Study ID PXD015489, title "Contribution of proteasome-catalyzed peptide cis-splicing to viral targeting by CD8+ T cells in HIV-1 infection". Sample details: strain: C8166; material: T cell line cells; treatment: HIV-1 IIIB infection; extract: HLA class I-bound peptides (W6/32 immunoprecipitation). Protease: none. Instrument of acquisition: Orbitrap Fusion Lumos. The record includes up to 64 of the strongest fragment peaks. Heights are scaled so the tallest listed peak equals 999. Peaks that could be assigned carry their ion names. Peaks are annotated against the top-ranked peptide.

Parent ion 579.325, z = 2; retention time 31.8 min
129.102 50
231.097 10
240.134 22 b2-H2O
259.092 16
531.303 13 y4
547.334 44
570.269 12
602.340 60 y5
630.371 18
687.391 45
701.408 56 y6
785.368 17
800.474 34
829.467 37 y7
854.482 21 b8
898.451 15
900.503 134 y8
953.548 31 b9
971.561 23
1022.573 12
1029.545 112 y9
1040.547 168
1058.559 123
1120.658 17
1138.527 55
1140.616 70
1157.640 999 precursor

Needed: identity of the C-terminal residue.
Tryptophan (W)

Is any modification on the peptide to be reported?
None.

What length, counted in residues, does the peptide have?
It contains 10 residues.

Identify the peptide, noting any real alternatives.
KEAQVAARVW
Posterior probability: 99%

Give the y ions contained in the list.
y4, y5, y6, y7, y8 and y9.

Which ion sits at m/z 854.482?
The ion b8 gives the peak at m/z 854.482; it corresponds to the first 8 residues (KEAQVAAR), charge 1+.

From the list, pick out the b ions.
b8 and b9.